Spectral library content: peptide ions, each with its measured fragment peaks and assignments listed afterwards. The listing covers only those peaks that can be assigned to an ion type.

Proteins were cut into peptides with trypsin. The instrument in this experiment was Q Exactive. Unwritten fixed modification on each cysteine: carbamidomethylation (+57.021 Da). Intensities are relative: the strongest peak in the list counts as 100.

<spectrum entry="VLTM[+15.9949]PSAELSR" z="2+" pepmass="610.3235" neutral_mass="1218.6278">
<msms>
<p mz="157.098" ab="4" ann="internal PS-CO"/>
<p mz="158.093" ab="1" ann="y1-NH3"/>
<p mz="167.082" ab="5" ann="internal PS-H2O"/>
<p mz="175.120" ab="7" ann="y1"/>
<p mz="185.093" ab="3" ann="internal PS"/>
<p mz="185.165" ab="20" ann="a2"/>
<p mz="197.129" ab="1" ann="internal LT-H2O"/>
<p mz="213.161" ab="13" ann="b2"/>
<p mz="215.140" ab="2" ann="internal LT"/>
<p mz="231.081" ab="3" ann="internal TM[+15.9949]-H2O"/>
<p mz="245.124" ab="2" ann="y2-NH3"/>
<p mz="249.091" ab="5" ann="internal TM[+15.9949]"/>
<p mz="256.130" ab="2" ann="internal PSA"/>
<p mz="262.151" ab="2" ann="y2"/>
<p mz="296.198" ab="11" ann="b3-H2O"/>
<p mz="314.208" ab="6" ann="b3"/>
<p mz="375.237" ab="5" ann="y3"/>
<p mz="385.173" ab="5" ann="internal PSAE"/>
<p mz="498.256" ab="2" ann="internal PSAEL"/>
<p mz="504.280" ab="2" ann="y4"/>
<p mz="575.315" ab="6" ann="y5"/>
<p mz="644.337" ab="1" ann="y6-H2O"/>
<p mz="662.348" ab="8" ann="y6"/>
<p mz="741.394" ab="4" ann="y7-H2O"/>
<p mz="742.380" ab="5" ann="y7-NH3"/>
<p mz="759.401" ab="100" ann="y7"/>
<p mz="842.439" ab="14" ann="y8-CH4SO"/>
<p mz="906.439" ab="3" ann="y8"/>
<p mz="943.489" ab="20" ann="y9-CH4SO"/>
<p mz="1007.484" ab="5" ann="y9"/>
</msms>
</spectrum>
Assignment confidence: near certain, 99%

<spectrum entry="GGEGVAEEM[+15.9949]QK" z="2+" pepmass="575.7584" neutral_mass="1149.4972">
<msms>
<p mz="102.055" ab="60" ann="imm E"/>
<p mz="115.051" ab="50" ann="b2"/>
<p mz="129.103" ab="74" ann="y1-H2O"/>
<p mz="147.113" ab="17" ann="y1"/>
<p mz="244.094" ab="36" ann="b3"/>
<p mz="258.146" ab="30" ann="y2-NH3"/>
<p mz="275.171" ab="10" ann="y2"/>
<p mz="301.115" ab="26" ann="b4"/>
<p mz="358.211" ab="15" ann="y3-CH4SO"/>
<p mz="422.207" ab="17" ann="y3"/>
<p mz="487.253" ab="27" ann="y4-CH4SO"/>
<p mz="616.297" ab="16" ann="y5-CH4SO"/>
<p mz="751.333" ab="100" ann="y6"/>
</msms>
</spectrum>
Assignment confidence: near certain, 99%